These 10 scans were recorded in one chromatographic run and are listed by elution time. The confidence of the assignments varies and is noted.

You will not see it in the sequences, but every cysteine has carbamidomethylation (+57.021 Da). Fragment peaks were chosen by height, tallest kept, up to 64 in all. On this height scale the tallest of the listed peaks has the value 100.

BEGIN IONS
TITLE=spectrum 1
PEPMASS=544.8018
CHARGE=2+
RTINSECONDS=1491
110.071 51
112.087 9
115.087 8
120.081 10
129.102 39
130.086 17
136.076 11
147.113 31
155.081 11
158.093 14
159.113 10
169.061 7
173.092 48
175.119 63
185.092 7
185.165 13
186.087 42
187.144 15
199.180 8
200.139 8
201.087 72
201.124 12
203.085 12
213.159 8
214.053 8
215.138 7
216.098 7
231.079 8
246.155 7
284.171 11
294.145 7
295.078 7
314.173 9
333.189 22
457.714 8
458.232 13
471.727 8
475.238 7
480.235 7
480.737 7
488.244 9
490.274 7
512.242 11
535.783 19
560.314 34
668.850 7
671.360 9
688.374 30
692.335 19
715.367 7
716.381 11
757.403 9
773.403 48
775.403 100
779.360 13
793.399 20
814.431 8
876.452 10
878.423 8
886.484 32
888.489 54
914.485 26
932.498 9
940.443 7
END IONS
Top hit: ANLGSRFPAR
Assignment confidence: 0.90
Not ruled out: -
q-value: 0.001
Protein: Heparin binding growth factor (Hdgf, A0AA74KSY4)
Protein positions: 65-74
Order not shown by the fragments: A1-N2, L3-R6, F7-P8
Assigned peaks:
ion	m/z
y(1)	175.119
y(2)	246.155
y(4)	490.274
b(2)	186.087
b(9)	914.485
y(6)-17	716.381
y(7)-17	773.403
y(8)-17	886.484
b(2)-17	169.061
a(2)	158.093
immonium R-17	112.087
immonium F	120.081

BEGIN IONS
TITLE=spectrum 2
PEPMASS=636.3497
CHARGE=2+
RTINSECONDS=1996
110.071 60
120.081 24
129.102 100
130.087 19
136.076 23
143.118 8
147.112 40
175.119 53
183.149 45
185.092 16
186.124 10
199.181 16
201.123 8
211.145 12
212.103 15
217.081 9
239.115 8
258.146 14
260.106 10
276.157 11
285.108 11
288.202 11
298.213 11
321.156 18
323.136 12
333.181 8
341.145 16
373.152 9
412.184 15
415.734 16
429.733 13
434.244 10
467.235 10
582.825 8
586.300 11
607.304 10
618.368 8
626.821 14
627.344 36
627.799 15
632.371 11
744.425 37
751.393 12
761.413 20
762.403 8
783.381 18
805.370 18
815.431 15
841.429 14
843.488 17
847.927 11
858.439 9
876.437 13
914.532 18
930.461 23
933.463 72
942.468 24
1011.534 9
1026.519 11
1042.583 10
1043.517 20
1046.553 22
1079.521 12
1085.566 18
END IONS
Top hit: QTQAVLQAVADK
Assignment confidence: 0.99
Not ruled out: -
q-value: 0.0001
Protein: A-kinase anchor protein 12 (Akap12, Q9WTQ5)
Protein positions: 1017-1028
Order not shown by the fragments: Q1-T2, L6-V9, A10-D11
Assigned peaks:
ion	m/z
y(1)	147.112
y(3)	333.181
y(7)	744.425
y(8)	843.488
y(9)	914.532
y(10)	1042.583
y(1)-18	129.102
y(1)-17	130.087
b(2)-18	212.103
b(3)-17	341.145
b(4)-17	412.184
parent-18^2+	627.344

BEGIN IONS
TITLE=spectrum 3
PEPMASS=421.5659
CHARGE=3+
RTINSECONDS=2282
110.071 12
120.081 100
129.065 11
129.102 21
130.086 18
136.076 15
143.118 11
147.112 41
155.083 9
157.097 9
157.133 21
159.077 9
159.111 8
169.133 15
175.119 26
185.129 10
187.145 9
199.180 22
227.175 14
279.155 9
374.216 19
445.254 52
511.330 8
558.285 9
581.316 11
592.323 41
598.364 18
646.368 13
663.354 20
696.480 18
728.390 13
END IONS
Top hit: LLSASQAFAAQR
Assignment confidence: 0.99
Not ruled out: -
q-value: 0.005
Protein: 1-acyl-sn-glycerol-3-phosphate acyltransferase epsilon (Agpat5, Q9D1E8)
Protein positions: 184-195
Order not shown by the fragments: S3-Q6, A10-Q11
Assigned peaks:
ion	m/z
y(1)	175.119
y(3)	374.216
y(4)	445.254
y(5)	592.323
y(6)	663.354
b(2)	227.175
a(2)	199.180
int SA	159.077
immonium F	120.081

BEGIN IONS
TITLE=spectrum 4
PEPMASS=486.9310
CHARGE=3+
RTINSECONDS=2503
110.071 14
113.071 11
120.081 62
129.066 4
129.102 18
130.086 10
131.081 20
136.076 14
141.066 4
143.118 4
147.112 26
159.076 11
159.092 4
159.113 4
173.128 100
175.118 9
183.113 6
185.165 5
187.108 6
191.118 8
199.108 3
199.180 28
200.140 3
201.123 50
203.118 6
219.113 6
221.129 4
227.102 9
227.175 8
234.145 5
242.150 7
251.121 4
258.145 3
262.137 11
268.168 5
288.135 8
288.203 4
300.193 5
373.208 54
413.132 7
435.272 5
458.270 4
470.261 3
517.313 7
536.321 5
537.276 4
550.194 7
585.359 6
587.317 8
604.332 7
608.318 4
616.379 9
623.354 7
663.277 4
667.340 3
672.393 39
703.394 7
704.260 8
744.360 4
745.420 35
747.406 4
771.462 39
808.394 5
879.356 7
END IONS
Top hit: LQVEQSAVQELSK
Assignment confidence: 0.90
Not ruled out: -
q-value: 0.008
Protein: Nesprin-1 (Syne1, Q6ZWR6)
Protein positions: 6553-6565
Order not shown by the fragments: L1-Q2, V3-E4, Q5-A7, Q9-L11
Assigned peaks:
ion	m/z
y(1)	147.112
y(2)	234.145
y(5)	604.332
y(6)	703.394
b(2)	242.150
b(4)	470.261
y(1)-18	129.102
y(1)-17	130.086
b(6)-18	667.340
Probably mixed in: SGSHGYDMSTFIR/3 at m/z 486.55, with y(1) 175.118, y(2) 288.203, y(3) 435.272, y(4) 536.321, y(5) 623.354, b(7) 704.260

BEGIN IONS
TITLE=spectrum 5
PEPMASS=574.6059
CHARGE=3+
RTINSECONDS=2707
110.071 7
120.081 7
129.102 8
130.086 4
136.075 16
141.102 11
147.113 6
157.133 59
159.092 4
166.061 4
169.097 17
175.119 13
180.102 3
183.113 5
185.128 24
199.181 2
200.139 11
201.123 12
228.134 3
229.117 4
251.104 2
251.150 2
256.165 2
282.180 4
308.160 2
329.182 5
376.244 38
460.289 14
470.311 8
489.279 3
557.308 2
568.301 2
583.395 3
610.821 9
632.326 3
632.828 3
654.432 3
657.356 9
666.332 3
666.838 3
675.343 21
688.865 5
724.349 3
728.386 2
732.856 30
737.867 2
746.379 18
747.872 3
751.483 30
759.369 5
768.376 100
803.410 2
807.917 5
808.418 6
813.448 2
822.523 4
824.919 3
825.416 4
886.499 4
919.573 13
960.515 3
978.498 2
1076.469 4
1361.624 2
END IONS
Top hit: WVSDVDEYAPEGVQK
Assignment confidence: 0.90
Not ruled out: -
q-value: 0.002
Order not shown by the fragments: W1-Y8, P10-Q14
Assigned peaks:
ion	m/z
y(1)	147.113
y(6)	657.356
y(6)^2+	329.182
y(7)	728.386
y(1)-18	129.102
y(1)-17	130.086
immonium Y	136.075
immonium W	159.092
Probably mixed in: EVPAPALPVVR/2 at m/z 574.35, with y(1) 175.119, b(2) 229.117, y(4) 470.311, y(5) 583.395, y(6) 654.432, y(7) 751.483, y(8) 822.523, y(9) 919.573

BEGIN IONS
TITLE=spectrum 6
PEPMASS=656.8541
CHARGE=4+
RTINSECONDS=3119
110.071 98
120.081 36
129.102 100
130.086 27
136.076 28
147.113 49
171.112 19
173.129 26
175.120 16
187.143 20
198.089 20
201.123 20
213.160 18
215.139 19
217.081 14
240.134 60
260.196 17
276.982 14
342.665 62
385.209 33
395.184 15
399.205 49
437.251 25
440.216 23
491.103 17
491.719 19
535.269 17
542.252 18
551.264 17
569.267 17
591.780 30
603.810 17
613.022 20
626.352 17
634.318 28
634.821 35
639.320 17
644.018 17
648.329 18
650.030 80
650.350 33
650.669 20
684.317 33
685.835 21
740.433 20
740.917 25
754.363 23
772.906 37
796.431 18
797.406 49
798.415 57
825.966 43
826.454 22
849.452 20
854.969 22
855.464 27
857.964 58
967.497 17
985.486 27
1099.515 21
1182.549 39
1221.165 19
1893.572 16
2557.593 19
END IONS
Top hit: FRHENIIGINDIIRAPTIEQM[Oxidation]K
Assignment confidence: 0.90
Not ruled out: -
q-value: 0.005
Order not shown by the fragments: R2-N5, N10-M21
Assigned peaks:
ion	m/z
y(1)	147.113
y(13)^2+	772.906
y(15)^2+	857.964
y(21)^3+	826.454
b(5)	684.317
b(5)^2+	342.665
b(6)	797.406
b(6)^2+	399.205
b(8)	967.497
y(1)-18	129.102
y(1)-17	130.086
y(15)-64^2+	825.966
y(15)-17^2+	849.452
immonium H	110.071
immonium F	120.081

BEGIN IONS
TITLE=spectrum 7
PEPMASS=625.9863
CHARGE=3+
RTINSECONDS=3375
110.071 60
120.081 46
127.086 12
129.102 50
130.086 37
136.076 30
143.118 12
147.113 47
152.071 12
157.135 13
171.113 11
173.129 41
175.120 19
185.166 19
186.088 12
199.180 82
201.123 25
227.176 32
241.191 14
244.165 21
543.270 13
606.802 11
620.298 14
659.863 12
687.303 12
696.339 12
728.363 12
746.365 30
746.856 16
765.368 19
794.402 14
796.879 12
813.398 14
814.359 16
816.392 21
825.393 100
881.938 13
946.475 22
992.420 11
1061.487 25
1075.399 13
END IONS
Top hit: LLSATDTLDEAERQWK
Assignment confidence: 0.90
Not ruled out: -
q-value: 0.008
Order not shown by the fragments: S3-A4, T5-D9, E10-W15
Assigned peaks:
ion	m/z
y(1)	147.113
y(7)	946.475
y(12)^2+	746.365
y(14)^2+	825.393
y(15)^2+	881.938
b(2)	227.176
y(1)-18	129.102
y(1)-17	130.086
y(14)-18^2+	816.392
a(2)	199.180
int LS-28	173.129
int LS	201.123

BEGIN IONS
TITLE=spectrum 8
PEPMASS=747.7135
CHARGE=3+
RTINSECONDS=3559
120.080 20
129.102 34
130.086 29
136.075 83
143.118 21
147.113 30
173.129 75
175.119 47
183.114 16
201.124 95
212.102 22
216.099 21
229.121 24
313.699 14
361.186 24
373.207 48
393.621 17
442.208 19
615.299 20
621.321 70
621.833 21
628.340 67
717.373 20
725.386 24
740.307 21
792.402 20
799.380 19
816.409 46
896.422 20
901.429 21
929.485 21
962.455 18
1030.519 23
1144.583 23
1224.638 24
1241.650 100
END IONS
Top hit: SLEGEVASQVPNTLNEVTPEK
Assignment confidence: 0.90
Not ruled out: -
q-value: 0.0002
Protein: Reticulon-3 (Rtn3, Q9ES97)
Protein positions: 529-549
Order not shown by the fragments: S1-L2, E3-V6, A7-Q9, N12-T13, N15-T18, P19-E20
Assigned peaks:
ion	m/z
y(1)	147.113
y(3)	373.207
y(7)	816.409
y(8)	929.485
y(10)	1144.583
y(11)	1241.650
y(11)^2+	621.321
b(2)	201.124
b(6)	615.299
b(9)	901.429
y(1)-18	129.102
y(1)-17	130.086
y(4)-17^2+	229.121
y(7)-17	799.380
b(2)-18	183.114
a(2)	173.129
int PN	212.102
int SQ	216.099

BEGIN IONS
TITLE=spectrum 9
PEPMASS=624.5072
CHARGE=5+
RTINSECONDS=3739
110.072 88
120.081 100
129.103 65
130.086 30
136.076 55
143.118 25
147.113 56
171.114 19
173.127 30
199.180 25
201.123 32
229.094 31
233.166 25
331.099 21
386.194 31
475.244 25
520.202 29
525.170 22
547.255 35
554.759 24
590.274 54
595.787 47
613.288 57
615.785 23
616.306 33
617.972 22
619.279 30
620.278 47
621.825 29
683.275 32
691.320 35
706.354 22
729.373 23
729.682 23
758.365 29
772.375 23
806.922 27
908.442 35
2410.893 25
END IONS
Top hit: KM[Oxidation]DEYVASLHLPTFDAHLTELTDEQAK
Assignment confidence: 0.90
Not ruled out: -
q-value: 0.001
Order not shown by the fragments: K1-E4, V6-H10, P12-E20, E24-A26
Assigned peaks:
ion	m/z
y(1)	147.113
y(4)	475.244
y(5)	590.274
y(6)	691.320
y(16)^2+	908.442
b(4)	520.202
b(5)	683.275
b(10)^2+	595.787
b(20)^3+	772.375
y(1)-18	129.103
y(1)-17	130.086
y(2)-17	201.123
int VA-28	143.118
int VA	171.114
immonium H	110.072
immonium F	120.081
immonium Y	136.076

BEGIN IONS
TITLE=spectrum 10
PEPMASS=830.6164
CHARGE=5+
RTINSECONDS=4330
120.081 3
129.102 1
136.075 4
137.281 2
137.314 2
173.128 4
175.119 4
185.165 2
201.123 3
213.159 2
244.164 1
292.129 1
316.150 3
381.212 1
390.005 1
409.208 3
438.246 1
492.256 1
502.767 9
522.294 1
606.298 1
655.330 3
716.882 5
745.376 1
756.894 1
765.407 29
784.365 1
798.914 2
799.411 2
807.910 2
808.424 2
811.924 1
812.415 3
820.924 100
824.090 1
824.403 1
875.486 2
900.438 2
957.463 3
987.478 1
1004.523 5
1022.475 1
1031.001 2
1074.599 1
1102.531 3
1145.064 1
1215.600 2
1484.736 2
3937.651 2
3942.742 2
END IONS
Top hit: VLVLDDTNHERERLDQLFEM[Oxidation]ADQYQYQVVLVEPK
Assignment confidence: 0.60
Not ruled out: other 0.40
Assigned peaks:
ion	m/z
y(2)	244.164
y(9)	1074.599
b(2)	213.159
y(1)-18	129.102
a(2)	185.165
immonium F	120.081
immonium Y	136.075

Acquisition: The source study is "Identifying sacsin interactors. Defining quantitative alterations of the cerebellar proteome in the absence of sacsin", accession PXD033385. The study's record names Homo sapiens and Mus musculus. Recorded for this sample: strain: C57BL/6; material: cerebellum; genotype: Sacs knockout; extract: whole tissue lysate (8 M urea); method: Orbitrap Exploris 480. Enzymatic digestion was performed using trypsin. Tandem mass spectra were obtained by HCD.